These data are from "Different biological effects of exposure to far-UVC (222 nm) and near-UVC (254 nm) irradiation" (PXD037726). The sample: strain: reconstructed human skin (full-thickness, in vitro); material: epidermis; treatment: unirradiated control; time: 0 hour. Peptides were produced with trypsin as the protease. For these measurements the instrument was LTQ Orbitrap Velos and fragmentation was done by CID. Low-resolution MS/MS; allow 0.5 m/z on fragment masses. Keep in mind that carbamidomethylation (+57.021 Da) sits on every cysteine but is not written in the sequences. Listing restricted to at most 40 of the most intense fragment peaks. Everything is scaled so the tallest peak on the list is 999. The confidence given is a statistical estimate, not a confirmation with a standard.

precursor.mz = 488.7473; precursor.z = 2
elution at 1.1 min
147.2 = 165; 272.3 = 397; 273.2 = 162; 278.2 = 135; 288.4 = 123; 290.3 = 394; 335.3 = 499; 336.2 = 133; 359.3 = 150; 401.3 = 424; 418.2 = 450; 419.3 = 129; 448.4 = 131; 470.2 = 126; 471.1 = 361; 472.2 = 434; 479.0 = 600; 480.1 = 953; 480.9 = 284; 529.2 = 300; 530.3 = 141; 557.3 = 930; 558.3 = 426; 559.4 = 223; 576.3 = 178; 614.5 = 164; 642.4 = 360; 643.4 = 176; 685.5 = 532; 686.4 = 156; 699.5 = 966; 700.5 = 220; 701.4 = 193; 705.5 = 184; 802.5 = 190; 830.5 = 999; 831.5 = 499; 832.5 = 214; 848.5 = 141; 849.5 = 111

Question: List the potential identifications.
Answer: RDEQLGMK
Estimated probability: 99%

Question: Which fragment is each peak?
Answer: 147.2 = y1 | 278.2 = y2 | 335.3 = y3 | 448.4 = y4 | 576.3 = y5 | 705.5 = y6 | 272.3 = b2 | 401.3 = b3 | 529.2 = b4 | 642.4 = b5 | 699.5 = b6 | 830.5 = b7 | 614.5 = a5 | 802.5 = y7-H2O or a7 | 480.1 = parent-H2O 2+ | 530.3 = b4 isotope | 643.4 = b5 isotope | 700.5 = b6 isotope | 831.5 = b7 isotope

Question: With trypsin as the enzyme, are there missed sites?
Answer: 1, namely after R1.

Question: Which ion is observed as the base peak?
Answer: The m/z 830.5 peak is b7, meaning the first 7 residues (RDEQLGM), charge 1+.

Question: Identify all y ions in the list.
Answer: y1, y2, y3, y4, y5 and y6.

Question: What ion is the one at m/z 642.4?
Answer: The identity of the m/z 642.4 peak is b5: the first 5 residues (RDEQL), charge 1+.